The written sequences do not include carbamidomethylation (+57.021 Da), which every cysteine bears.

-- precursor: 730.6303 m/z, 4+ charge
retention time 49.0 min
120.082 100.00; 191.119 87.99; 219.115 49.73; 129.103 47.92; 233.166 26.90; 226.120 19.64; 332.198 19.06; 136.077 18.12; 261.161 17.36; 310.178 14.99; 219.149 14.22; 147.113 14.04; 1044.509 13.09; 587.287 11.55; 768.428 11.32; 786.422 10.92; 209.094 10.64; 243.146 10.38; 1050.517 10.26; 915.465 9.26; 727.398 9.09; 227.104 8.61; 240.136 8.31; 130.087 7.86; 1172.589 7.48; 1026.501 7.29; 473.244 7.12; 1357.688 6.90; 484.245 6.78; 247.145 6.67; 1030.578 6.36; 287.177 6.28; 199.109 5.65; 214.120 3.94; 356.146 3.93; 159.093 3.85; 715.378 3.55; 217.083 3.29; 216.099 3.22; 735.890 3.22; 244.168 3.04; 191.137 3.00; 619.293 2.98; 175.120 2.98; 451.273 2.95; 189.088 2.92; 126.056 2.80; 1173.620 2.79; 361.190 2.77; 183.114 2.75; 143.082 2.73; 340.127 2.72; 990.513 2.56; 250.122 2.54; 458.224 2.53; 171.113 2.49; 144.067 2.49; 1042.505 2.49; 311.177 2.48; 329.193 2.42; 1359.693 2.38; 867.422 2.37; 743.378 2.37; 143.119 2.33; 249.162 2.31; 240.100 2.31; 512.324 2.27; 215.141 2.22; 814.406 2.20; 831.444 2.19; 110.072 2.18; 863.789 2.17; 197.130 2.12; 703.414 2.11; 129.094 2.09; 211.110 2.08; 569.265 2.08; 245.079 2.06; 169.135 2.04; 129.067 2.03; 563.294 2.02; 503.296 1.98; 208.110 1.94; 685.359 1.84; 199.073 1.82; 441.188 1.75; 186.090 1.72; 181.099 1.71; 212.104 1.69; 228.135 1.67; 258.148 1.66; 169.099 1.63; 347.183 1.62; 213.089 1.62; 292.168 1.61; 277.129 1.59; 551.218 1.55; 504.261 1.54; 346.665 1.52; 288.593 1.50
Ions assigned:
y1+ +K	147.113
y2+ +Y	310.178
y3+ +Y	473.244
y4+ +N	587.287
y5+ +K	715.378
y6+ +A	786.422
y7+ +E	915.465
y8+ +E	1044.509
y9+ +K	1172.589
y11+ +GQ	1357.688
y12++ +L	735.890
y18++	1050.517
y19+++ +K	743.378
y21+++ +VN	814.406
b2+ +AF	219.115
b3+ +L	332.198
y1-H2O+	129.103
y1-NH3+	130.087
y2-H2O+	292.168
y8-H2O+	1026.501
a2+	191.119
int. GL-CO	143.119
int. GL	171.113
int. GQ	186.090
int. TD-CO	189.088
int. TD-H2O	199.073
int. VN	214.120
int. NT	216.099
int. TD	217.083
int. FV-CO	219.149
int. LN	228.135
int. FL-CO	233.166
int. KE-H2O	240.136
int. NK	243.146
int. DE	245.079
int. FV	247.145
int. KE	258.148
int. FL	261.161
int. FVN	361.190
int. KEEA	458.224
imm(F)	120.082
imm(Y)	136.077
Proposed sequence: AFLFVNKGLNTDELGQKEEAKNYYK (high)
PTMs: none | Molecular formula: C133H203N33O41 | Calculated monoisotopic mass: 2918.4814 Da | Error: +3.7 ppm | Bonds covered: 16 of 24 | Source protein: Spartin (SPART, Q8N0X7) | Species: Homo sapiens | Observed mass: 2918.492 Da

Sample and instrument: Species: Homo sapiens. The digest was prepared with trypsin. Method used for fragmentation: HCD.